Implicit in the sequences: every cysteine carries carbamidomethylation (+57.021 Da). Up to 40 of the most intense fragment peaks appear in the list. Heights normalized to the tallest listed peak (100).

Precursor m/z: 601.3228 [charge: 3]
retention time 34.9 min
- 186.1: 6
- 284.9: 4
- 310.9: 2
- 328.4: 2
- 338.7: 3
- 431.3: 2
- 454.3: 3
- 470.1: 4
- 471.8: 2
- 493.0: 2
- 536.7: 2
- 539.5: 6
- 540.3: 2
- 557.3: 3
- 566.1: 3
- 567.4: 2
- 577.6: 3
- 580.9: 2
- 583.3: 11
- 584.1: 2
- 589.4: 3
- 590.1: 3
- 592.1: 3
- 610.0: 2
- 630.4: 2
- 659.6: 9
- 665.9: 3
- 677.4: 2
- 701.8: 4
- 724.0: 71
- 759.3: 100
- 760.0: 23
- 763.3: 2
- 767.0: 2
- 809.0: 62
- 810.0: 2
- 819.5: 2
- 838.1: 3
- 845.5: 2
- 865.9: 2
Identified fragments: y11²⁺ = 610.0; y12²⁺ +V = 659.6; y13²⁺ +E = 724.0; y14²⁺ +A = 759.3; y15²⁺ +V = 809.0; y16²⁺ +N = 865.9; b2 +AN = 186.1; b8 = 845.5
Best candidate: ANVAEVM(ox)NIIGNVEGKK
Confidence: high, 99%
Molecular formula: C76H132N22O26S
Calculated mass: 1800.9404 Da
Error: +3.4 ppm
Backbone bonds with an ion: 7 of 16
Protein: Ribose-phosphate pyrophosphokinase (prs, A0A2T5IPA8)
Protein's organism: Trichococcus patagoniensis
Observed mass: 1800.947 Da
Residues the ladder does not order: M7-N8, I9-K17

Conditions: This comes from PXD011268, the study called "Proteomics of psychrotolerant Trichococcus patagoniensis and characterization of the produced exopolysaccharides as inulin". Organism of origin: Trichococcus patagoniensis. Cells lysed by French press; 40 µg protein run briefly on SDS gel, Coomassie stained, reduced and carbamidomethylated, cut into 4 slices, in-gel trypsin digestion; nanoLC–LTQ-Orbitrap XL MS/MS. Sample details: strain: DSM 18806T; material: cells; treatment: growth at 30 °C; extract: French press lysate, in-gel tryptic digest; fraction: gel slice c. Peptides were produced with trypsin as the protease. How were the ions fragmented? By CID. Expect fragment mass errors of up to 0.5 m/z.